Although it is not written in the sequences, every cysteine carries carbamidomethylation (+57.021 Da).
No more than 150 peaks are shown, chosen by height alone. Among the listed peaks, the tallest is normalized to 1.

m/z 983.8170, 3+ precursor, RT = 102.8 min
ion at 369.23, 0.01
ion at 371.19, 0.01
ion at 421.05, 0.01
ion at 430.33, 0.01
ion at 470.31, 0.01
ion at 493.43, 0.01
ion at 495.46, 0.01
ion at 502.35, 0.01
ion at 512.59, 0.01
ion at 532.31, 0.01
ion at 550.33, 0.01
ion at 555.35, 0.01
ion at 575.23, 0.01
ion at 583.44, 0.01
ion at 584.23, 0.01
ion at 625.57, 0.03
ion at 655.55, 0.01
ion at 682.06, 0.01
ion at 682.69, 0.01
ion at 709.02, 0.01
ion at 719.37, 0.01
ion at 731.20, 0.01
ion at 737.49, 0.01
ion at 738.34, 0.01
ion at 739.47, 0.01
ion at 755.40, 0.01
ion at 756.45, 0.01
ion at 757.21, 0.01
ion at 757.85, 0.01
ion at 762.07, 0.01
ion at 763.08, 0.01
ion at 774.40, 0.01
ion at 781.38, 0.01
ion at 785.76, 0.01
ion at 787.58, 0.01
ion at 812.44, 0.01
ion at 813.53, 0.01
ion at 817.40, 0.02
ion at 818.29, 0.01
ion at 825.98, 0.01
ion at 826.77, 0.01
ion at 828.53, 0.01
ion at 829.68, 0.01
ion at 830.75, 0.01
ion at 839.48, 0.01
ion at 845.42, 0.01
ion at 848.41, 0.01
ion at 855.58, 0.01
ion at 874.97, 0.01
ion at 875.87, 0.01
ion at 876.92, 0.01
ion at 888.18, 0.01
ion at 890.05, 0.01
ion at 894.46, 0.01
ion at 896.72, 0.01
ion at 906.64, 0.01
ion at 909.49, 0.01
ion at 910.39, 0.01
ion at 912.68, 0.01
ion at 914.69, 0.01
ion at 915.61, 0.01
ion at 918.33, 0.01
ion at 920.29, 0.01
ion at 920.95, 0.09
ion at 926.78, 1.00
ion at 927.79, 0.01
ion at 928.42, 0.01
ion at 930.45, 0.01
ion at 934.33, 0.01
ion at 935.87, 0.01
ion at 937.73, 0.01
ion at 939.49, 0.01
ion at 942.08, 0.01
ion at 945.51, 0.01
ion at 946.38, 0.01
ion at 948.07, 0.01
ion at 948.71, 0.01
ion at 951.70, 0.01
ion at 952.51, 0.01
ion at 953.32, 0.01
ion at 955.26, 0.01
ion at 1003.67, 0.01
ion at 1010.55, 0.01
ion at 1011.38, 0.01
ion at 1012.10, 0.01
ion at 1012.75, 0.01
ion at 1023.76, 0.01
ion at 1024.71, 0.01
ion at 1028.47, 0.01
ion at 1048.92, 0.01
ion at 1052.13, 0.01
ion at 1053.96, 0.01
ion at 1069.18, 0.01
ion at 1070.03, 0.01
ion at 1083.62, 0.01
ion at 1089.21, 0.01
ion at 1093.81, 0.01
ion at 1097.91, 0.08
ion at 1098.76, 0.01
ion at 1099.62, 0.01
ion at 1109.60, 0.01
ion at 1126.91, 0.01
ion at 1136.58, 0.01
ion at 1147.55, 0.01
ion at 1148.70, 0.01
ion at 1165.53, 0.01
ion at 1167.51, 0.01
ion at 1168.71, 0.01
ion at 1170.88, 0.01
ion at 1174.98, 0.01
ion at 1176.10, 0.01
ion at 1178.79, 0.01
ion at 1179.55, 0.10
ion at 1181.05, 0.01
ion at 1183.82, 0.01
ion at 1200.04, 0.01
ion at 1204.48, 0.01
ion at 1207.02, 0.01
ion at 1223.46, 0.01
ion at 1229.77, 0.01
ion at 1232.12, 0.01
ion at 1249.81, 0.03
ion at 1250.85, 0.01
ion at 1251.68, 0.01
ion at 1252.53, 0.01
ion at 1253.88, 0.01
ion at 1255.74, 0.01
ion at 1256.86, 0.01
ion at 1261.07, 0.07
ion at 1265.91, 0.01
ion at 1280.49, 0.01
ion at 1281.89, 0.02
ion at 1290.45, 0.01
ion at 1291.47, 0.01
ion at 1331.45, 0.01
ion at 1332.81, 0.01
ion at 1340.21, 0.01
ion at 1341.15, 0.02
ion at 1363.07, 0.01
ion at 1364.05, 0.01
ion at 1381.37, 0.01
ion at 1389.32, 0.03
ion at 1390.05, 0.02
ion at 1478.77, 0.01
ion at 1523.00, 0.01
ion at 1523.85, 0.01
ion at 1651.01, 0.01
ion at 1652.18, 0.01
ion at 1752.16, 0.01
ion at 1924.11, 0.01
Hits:
  ATPCYYGNTATVQCLPEGHFVLVVPR | 90%
Modifications: only the fixed ones
Cleavages seen: 5 of 25
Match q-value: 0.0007
Order not fixed by the main ion series: A1-T2, P3-C4, G7-L15, P16-R26
Peak annotations: 625.57 is y11 2+ | 920.95 is y24-H2O 3+ or y24-NH3 3+ | 1097.91 is y20 2+ | 1179.55 is y21 2+ | 1249.81 is y11 | 1250.85 is y11 isotope | 1261.07 is y22 2+ | 1389.32 is y24 2+

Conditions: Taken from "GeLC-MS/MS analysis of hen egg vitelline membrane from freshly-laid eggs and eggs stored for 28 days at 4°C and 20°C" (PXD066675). Taxon: Gallus gallus. The sample: strain: Lohmann Tradition laying hens; material: egg vitelline membrane; time: 28 days storage; treatment: storage at 4 °C. Proteins were digested with trypsin. Data acquired on LTQ Orbitrap Velos. Low-resolution MS/MS; allow 0.5 m/z on fragment masses.